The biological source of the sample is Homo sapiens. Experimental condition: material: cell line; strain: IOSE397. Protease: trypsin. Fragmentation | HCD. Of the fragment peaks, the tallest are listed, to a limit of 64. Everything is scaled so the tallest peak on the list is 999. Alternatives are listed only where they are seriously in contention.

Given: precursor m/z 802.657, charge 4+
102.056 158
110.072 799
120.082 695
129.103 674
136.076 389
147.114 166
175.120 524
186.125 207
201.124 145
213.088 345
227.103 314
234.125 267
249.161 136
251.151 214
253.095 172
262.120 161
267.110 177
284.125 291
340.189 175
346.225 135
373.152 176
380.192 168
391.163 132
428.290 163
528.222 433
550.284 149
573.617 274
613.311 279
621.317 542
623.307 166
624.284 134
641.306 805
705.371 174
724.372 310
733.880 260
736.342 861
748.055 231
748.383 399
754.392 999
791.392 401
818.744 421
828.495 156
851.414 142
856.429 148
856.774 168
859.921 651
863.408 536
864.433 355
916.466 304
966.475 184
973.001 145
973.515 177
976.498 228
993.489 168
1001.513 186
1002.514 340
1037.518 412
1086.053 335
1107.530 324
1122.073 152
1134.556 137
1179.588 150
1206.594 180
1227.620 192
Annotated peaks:
mz,ion
754.392,b6
736.342,y6
641.306,b5
110.072,imm(H)
120.082,imm(F)
859.921,y14^2+
621.317,y5
175.120,y1
528.222,b4
818.744,y21^3+
1037.518,b9
791.392,y13^2+
748.383,y19^3+ isotope
864.433,y7
213.088,internal PD
1086.053,y18^2+
1107.530,y9
227.103,internal PE
724.372,y18^3+
916.466,y15^2+
284.125,internal PDA
613.311,a5
573.617,y14^3+
234.125,a2
733.880,y12^2+
748.055,y19^3+
251.151,internal HL
1227.620,y21^2+
1001.513,b17^2+
966.475,b8
1206.594,y10
267.110,internal EH
373.152,b3-18
340.189,internal PEL
253.095,internal HD
993.489,y8
380.192,internal EHL
623.307,b11-18^2+
262.120,b2
102.056,imm(E)
550.284,y4
973.001,y16^2+
851.414,y14-17^2+
1134.556,b10
624.284,b5-17
391.163,b3
Rank 1: NFEHLIPDAPELIHDFLVNEKDASC[+57.0215]KR
Chance of being right: 0.99
PTMs: carbamidomethylation on C25; Calculated monoisotopic mass: 3206.5819 Da; Bond coverage: 21 of 26; Protein match: Coatomer subunit beta (COPB1, P53618); Residues: 165-191; Measured neutral mass: 3206.599 Da; Order not shown by the fragments: N1-F2, P7-D8, F16-L17, S24-K26